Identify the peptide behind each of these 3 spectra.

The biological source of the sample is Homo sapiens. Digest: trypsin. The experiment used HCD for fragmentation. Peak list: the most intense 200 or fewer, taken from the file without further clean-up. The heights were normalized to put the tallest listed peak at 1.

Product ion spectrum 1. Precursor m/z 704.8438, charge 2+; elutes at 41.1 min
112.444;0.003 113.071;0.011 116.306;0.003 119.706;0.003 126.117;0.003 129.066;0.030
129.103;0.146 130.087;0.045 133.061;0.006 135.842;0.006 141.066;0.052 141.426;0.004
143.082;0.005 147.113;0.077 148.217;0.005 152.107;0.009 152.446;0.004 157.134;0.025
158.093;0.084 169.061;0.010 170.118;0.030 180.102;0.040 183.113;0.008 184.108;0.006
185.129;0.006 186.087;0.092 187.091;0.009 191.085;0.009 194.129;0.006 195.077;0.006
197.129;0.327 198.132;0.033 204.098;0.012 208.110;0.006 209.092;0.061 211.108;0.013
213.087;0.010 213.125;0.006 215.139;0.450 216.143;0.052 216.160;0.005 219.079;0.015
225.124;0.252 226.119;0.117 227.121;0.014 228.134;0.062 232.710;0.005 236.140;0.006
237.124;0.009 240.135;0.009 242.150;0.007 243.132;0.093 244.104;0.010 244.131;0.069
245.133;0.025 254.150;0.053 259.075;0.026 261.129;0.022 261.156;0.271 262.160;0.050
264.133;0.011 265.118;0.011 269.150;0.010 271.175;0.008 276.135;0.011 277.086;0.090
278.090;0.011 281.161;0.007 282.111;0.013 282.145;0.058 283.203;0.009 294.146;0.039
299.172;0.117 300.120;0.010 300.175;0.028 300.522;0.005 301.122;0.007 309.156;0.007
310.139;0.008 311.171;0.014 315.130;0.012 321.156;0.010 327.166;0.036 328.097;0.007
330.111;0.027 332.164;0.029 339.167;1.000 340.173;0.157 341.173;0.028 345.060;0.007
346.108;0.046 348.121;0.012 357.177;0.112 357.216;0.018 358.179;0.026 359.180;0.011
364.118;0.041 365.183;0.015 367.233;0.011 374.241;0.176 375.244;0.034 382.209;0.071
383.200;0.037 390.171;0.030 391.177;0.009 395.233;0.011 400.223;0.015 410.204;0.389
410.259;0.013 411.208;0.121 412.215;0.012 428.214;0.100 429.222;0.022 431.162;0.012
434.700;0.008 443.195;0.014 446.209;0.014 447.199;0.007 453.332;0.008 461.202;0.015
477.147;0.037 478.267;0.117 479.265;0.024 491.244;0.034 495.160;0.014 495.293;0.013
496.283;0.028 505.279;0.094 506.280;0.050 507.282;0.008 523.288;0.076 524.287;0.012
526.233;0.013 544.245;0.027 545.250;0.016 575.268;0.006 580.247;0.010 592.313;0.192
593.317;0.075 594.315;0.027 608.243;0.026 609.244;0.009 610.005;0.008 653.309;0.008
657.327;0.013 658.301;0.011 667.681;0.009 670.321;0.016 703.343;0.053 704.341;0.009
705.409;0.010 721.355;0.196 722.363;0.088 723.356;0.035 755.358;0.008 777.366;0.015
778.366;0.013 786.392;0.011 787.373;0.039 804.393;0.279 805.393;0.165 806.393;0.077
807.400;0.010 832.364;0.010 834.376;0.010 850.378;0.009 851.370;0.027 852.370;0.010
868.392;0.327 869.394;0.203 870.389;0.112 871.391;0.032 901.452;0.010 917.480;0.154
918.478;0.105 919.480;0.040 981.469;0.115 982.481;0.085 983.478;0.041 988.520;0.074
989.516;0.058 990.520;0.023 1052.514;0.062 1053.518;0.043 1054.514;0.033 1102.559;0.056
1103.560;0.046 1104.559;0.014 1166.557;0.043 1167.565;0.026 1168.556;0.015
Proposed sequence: ELNAIM(ox)ESMLNK, 0.99
Mods: oxidation on M6 | Monoisotopic mass: 1407.6738 Da | Stretches of unproven order: E1-L2
Marked peaks: y1 = 147.113, y2 = 261.156, y3 = 374.241, y4 = 505.279, y5 = 592.313, y6 = 721.355, y7 = 868.392, y7++ = 434.700, y8 = 981.469, y8++ = 491.244, y9 = 1052.514, y10 = 1166.557, b2 = 243.132, b3 = 357.177, b4 = 428.214, y1-H2O = 129.103, y1-NH3 = 130.087, y2-NH3 = 244.131, y3-NH3 = 357.216, y7-CH4SO = 804.393, y7-H2O = 850.378, y7-NH3 = 851.370, y8-CH4SO = 917.480, y9-CH4SO = 988.520, y10-CH4SO = 1102.559, y10-NH3++ = 575.268, b2-H2O = 225.124, b3-H2O = 339.167, b4-H2O = 410.204, b5-H2O = 523.288, b6-H2O = 670.321, a2 = 215.139, a4 = 400.223, int AI-CO = 157.134, int NA-CO = 158.093, int AI = 185.129, int NA = 186.087, int SM-CO = 191.085, int SM = 219.079, int LN = 228.134, int ML = 245.133, int M(ox)E-H2O = 259.075, int IM(ox) = 261.129, int M(ox)E = 277.086, int LNA = 299.172, int ESM-H2O = 330.111, int AIM(ox) = 332.164, int M(ox)ES-H2O = 346.108, int ESM = 348.121, int M(ox)ES = 364.118, int IM(ox)E = 390.171, int NAIM(ox) = 446.209, int M(ox)ESM = 495.160, int NA iso1 = 187.091, a2 iso1 = 216.143, y2 iso1 = 262.160, int M(ox)E iso1 = 278.090, int LNA iso1 = 300.175, b3-H2O iso1 = 340.173, b3-H2O iso2 = 341.173, b3 iso1 = 358.179, b3 iso2 = 359.180, y3 iso1 = 375.244, int IM(ox)E iso1 = 391.177, b4-H2O iso1 = 411.208, b4-H2O iso2 = 412.215, y4 iso1 = 506.280, y4 iso2 = 507.282, b5-H2O iso1 = 524.287, y5 iso1 = 593.317, y5 iso2 = 594.315, y6 iso1 = 722.363, y7-CH4SO iso1 = 805.393, y7-CH4SO iso2 = 806.393, y7-CH4SO iso3 = 807.400, y7-NH3 iso1 = 852.370, y7 iso1 = 869.394, y8-CH4SO iso1 = 918.478, y8-CH4SO iso2 = 919.480, y9-CH4SO iso1 = 989.516, y9-CH4SO iso2 = 990.520, y9 iso1 = 1053.518, y9 iso2 = 1054.514, y10-CH4SO iso1 = 1103.560, y10-CH4SO iso2 = 1104.559, y10 iso1 = 1167.565

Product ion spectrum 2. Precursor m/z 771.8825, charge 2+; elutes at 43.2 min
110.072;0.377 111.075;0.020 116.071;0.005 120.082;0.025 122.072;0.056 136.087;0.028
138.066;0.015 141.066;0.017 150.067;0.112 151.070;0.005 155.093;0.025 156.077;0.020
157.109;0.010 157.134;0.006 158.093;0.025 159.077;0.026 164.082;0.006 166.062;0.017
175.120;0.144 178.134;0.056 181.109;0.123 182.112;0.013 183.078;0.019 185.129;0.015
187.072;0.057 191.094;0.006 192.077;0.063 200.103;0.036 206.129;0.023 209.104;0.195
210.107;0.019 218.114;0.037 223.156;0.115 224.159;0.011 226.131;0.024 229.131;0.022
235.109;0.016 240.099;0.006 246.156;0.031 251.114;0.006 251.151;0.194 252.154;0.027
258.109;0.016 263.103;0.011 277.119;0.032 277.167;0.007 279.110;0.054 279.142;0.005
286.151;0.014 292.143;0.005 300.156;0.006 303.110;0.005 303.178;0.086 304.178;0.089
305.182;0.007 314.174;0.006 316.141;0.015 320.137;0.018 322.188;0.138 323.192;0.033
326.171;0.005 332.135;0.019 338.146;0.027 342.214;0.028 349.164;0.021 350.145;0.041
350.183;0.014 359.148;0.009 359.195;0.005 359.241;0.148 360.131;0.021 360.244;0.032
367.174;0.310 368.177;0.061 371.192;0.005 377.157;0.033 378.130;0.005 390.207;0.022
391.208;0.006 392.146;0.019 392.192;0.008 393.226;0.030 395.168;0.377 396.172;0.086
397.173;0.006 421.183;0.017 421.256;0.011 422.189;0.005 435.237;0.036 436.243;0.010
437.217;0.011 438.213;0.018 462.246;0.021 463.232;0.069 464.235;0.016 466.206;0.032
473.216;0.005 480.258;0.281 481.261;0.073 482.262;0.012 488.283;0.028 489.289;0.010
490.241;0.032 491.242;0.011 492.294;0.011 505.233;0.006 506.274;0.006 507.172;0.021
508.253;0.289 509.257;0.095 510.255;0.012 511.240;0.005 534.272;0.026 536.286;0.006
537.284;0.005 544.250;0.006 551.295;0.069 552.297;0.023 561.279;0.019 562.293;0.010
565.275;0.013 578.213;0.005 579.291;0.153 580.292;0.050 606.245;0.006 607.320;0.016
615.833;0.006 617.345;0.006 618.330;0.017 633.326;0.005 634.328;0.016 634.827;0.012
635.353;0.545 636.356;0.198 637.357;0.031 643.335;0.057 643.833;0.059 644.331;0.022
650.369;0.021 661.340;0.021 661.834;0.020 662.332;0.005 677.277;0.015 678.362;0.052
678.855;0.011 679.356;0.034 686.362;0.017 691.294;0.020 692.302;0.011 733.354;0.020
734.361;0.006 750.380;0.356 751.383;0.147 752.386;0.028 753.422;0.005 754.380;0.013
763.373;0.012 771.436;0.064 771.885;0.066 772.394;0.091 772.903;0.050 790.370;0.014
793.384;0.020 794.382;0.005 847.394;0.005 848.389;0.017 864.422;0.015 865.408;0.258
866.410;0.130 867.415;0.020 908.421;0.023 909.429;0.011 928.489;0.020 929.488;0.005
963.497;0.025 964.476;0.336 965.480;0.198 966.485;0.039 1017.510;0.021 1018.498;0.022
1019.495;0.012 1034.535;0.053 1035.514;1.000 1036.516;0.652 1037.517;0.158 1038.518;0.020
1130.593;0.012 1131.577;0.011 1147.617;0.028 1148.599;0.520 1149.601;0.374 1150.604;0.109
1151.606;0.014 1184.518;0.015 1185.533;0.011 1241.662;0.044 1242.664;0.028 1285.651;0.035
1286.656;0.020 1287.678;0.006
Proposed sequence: GEAHLAVN(deam)DFELAR, 0.99
Mods: deamidation on N8 | Monoisotopic mass: 1541.7474 Da | Stretches of unproven order: G1-E2
Marked peaks: y1 = 175.120, y2 = 246.156, y3 = 359.241, y4 = 488.283, y5 = 635.353, y6 = 750.380, y7 = 865.408, y8 = 964.476, y9 = 1035.514, y10 = 1148.599, y11 = 1285.651, y11++ = 643.335, y12++ = 678.855, b2 = 187.072, b3 = 258.109, b4 = 395.168, b5 = 508.253, b6 = 579.291, b7 = 678.362, b8 = 793.384, b9 = 908.421, b11 = 1184.518, y1-H2O = 157.109, y1-NH3 = 158.093, y2-NH3 = 229.131, y3-NH3 = 342.214, y5-H2O = 617.345, y5-NH3 = 618.330, y6-NH3 = 733.354, y7-H2O = 847.394, y9-H2O = 1017.510, y10-H2O = 1130.593, y10-NH3 = 1131.577, y11-H2O++ = 634.328, b3-H2O = 240.099, b4-H2O = 377.157, b5-H2O = 490.241, b6-H2O = 561.279, a2 = 159.077, a4 = 367.174, a5 = 480.258, a6 = 551.295, p-NH3++ = 763.373, p++ = 771.885, int LA-CO = 157.134, int AH-CO = 181.109, int LA = 185.129, int AH = 209.104, int HL-CO = 223.156, int DF-CO = 235.109, int HL = 251.151, int DF = 263.103, int FE = 277.119, int ELA = 314.174, int EAH-H2O = 320.137, int AHL = 322.188, int EAH = 338.146, int N(deam)DF = 378.130, int FEL = 390.207, int DFE = 392.146, int AHLA = 393.226, int HLAV = 421.256, int DFEL = 505.233, int N(deam)DFE = 507.172, immonium H = 110.072, immonium F = 120.082, immonium H iso1 = 111.075, int AH-CO iso1 = 182.112, int AH iso1 = 210.107, int HL-CO iso1 = 224.159, int HL iso1 = 252.154, int AHL iso1 = 323.192, y3 iso1 = 360.244, a4 iso1 = 368.177, int FEL iso1 = 391.208, b4 iso1 = 396.172, b4 iso2 = 397.173, a5 iso1 = 481.261, a5 iso2 = 482.262, y4 iso1 = 489.289, b5-H2O iso1 = 491.242, b5 iso1 = 509.257, b5 iso2 = 510.255, a6 iso1 = 552.297, b6 iso1 = 580.292, y11-H2O++ iso1 = 634.827, y5 iso1 = 636.356, y5 iso2 = 637.357, y11++ iso1 = 643.833, y11++ iso2 = 644.331, y6-NH3 iso1 = 734.361, y6 iso1 = 751.383, y6 iso2 = 752.386, b8 iso1 = 794.382, y7 iso1 = 866.410, y7 iso2 = 867.415, b9 iso1 = 909.429, y8 iso1 = 965.480, y8 iso2 = 966.485, y9 iso1 = 1036.516, y9 iso2 = 1037.517, y9 iso3 = 1038.518, y10 iso1 = 1149.601, y10 iso2 = 1150.604, y10 iso3 = 1151.606, y11 iso1 = 1286.656

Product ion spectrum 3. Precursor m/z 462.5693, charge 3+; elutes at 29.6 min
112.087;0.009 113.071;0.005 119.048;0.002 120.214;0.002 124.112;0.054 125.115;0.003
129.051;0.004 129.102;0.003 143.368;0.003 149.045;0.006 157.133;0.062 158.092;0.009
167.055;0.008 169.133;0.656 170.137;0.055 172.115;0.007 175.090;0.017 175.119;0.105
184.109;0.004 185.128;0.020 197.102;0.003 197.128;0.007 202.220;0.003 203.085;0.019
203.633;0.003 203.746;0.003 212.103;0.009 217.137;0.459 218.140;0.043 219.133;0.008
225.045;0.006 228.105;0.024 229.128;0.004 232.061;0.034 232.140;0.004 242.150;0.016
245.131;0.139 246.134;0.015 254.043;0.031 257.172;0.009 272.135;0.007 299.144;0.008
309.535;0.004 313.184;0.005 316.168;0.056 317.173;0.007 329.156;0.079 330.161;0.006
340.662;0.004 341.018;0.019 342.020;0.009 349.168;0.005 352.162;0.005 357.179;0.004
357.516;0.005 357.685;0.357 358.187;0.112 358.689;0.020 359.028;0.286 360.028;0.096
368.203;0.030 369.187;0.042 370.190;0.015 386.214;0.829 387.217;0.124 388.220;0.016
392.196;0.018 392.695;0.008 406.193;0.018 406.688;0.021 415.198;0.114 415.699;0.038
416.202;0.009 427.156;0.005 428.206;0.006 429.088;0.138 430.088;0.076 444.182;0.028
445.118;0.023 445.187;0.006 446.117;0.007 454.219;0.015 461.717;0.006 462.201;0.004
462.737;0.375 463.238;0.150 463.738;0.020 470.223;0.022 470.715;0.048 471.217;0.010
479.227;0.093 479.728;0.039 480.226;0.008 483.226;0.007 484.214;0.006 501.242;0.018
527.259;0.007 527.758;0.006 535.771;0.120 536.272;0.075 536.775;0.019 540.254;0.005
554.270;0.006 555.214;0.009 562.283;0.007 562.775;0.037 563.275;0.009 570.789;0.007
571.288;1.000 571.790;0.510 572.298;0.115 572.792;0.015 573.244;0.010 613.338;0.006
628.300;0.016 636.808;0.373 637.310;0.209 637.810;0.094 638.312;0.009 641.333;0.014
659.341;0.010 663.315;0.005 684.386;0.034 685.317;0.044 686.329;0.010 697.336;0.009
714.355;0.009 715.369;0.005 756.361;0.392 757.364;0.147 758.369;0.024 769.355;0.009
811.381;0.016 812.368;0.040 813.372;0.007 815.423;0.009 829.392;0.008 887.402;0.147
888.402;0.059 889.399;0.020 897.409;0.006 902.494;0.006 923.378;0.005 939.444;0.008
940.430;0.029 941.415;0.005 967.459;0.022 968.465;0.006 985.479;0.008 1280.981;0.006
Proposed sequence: LMAIQN(deam)GRDPNR, 0.99
Mods: deamidation on N6 | Monoisotopic mass: 1384.6881 Da | Stretches of unproven order: G7-R8, P10-N11
Marked peaks: y1 = 175.119, y3 = 386.214, y4 = 501.242, y6++ = 357.685, y7 = 829.392, y7++ = 415.198, y8++ = 479.227, y9++ = 535.771, y9+++ = 357.516, y10++ = 571.288, y11++ = 636.808, b2 = 245.131, b3 = 316.168, y1-NH3 = 158.092, y2-NH3 = 272.135, y3-H2O = 368.203, y3-NH3 = 369.187, y4-H2O = 483.226, y4-NH3 = 484.214, y6-NH3 = 697.336, y6-NH3++ = 349.168, y7-H2O = 811.381, y7-NH3 = 812.368, y7-H2O++ = 406.193, y7-NH3++ = 406.688, y8-H2O = 939.444, y8-NH3 = 940.430, y8-H2O++ = 470.223, y8-NH3++ = 470.715, y9-NH3++ = 527.259, y10-H2O++ = 562.283, y10-NH3++ = 562.775, y11-NH3++ = 628.300, a2 = 217.137, int AI-CO = 157.133, int MA-CO = 175.090, int PN-CO = 184.109, int AI = 185.128, int MA = 203.085, int PN = 212.103, int IQ = 242.150, int AIQ = 313.184, int N(deam)GR = 329.156, int IQN(deam) = 357.179, int N(deam)GRD = 444.182, immonium R-NH3 = 112.087, a2 iso1 = 218.140, b2 iso1 = 246.134, b3 iso1 = 317.173, int N(deam)GR iso1 = 330.161, y6++ iso1 = 358.187, y6++ iso2 = 358.689, y3-NH3 iso1 = 370.190, y3 iso1 = 387.217, y3 iso2 = 388.220, y7++ iso1 = 415.699, y7++ iso2 = 416.202, int N(deam)GRD iso1 = 445.187, y8-NH3++ iso1 = 471.217, y8++ iso1 = 479.728, y8++ iso2 = 480.226, y9-NH3++ iso1 = 527.758, y9++ iso1 = 536.272, y9++ iso2 = 536.775, y10-NH3++ iso1 = 563.275, y10++ iso1 = 571.790, y11++ iso1 = 637.310, y11++ iso2 = 637.810, y11++ iso3 = 638.312, y7-NH3 iso1 = 813.372